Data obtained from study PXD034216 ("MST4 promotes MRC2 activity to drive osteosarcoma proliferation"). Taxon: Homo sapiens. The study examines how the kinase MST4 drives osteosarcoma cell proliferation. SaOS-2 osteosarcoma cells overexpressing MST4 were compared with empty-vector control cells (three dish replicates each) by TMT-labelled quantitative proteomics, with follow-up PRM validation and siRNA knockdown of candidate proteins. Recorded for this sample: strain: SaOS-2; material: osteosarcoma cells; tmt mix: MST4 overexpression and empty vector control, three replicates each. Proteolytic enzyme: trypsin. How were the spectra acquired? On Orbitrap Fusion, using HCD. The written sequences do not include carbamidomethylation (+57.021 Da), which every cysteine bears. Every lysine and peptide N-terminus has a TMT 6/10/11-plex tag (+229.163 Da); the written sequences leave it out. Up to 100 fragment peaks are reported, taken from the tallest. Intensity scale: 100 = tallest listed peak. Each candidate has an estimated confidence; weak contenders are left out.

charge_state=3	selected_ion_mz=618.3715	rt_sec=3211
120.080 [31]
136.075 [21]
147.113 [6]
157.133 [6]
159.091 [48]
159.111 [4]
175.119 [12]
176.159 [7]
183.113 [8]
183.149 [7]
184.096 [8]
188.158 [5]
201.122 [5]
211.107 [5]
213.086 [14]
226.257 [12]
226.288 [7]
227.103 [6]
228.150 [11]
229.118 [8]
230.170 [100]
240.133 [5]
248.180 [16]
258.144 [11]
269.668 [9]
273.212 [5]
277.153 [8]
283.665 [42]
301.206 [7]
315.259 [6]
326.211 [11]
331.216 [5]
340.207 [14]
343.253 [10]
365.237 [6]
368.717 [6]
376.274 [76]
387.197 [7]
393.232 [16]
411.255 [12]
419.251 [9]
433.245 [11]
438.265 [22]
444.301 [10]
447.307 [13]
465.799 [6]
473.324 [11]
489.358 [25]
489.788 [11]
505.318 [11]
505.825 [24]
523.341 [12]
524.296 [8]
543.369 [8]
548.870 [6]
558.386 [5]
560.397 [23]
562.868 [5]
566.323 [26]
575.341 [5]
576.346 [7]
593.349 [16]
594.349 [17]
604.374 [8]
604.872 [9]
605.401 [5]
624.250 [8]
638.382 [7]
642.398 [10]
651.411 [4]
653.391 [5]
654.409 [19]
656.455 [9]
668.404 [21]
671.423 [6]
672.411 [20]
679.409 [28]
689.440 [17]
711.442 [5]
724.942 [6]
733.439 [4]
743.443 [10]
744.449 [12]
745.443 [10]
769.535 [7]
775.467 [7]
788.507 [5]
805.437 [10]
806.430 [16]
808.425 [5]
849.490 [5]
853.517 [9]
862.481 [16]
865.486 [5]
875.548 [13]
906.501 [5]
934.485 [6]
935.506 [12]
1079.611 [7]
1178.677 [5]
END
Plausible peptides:
1. AHQLWLSVEALK: 99%
Mods: only the fixed ones | Formula: C81[13C]8H143N19[15N]2O21 | Theoretical neutral mass: 1852.0976 Da | Precursor error: -2.7 ppm | Matched intensity: 41% | From protein: MICOS complex subunit MIC60 (IMMT, Q16891) | Order not fixed by the main ion series: none
Assignments:
immonium W 159.091
cleaved tag 230.170
a1 273.212
b3^2+ 283.665
b1 301.206
b4^2+ 340.207
y1 376.274
b5^2+ 433.245
b2 438.265
y2 489.358
b6^2+ 489.788
b7-H2O^2+ 524.296
y3-NH3 543.369
y3 560.397
b3 566.323
a4 651.411
y4-H2O 671.423
y4-NH3 672.411
b4 679.409
y4 689.440
y5 788.507
b5 865.486